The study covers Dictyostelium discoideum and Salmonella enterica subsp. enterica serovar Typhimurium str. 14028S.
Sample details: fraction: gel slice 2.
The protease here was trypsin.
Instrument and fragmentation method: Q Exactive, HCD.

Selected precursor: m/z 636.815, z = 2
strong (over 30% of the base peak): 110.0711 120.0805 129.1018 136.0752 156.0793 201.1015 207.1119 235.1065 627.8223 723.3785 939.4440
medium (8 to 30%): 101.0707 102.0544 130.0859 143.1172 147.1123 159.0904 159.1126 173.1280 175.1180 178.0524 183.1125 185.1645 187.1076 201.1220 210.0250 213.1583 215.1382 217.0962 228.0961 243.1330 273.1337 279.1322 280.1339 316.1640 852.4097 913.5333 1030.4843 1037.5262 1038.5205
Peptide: FSVSESFSGGIR
Posterior probability: 90%
Could also be: -
Calculated monoisotopic mass: 1271.6146 Da
Explained intensity: 49%
Organism: Dictyostelium discoideum
Order taken from the database: F1-S2, S6-I11
Peak labels: 175.1180 = y1, 723.3785 = y7, 852.4097 = y8, 939.4440 = y9, 1038.5205 = y10, 235.1065 = b2, 217.0962 = b2-H2O, 316.1640 = b3-H2O, 207.1119 = a2, 159.1126 = internal SV-CO, 187.1076 = internal SV, 102.0544 = immonium E, 120.0805 = immonium F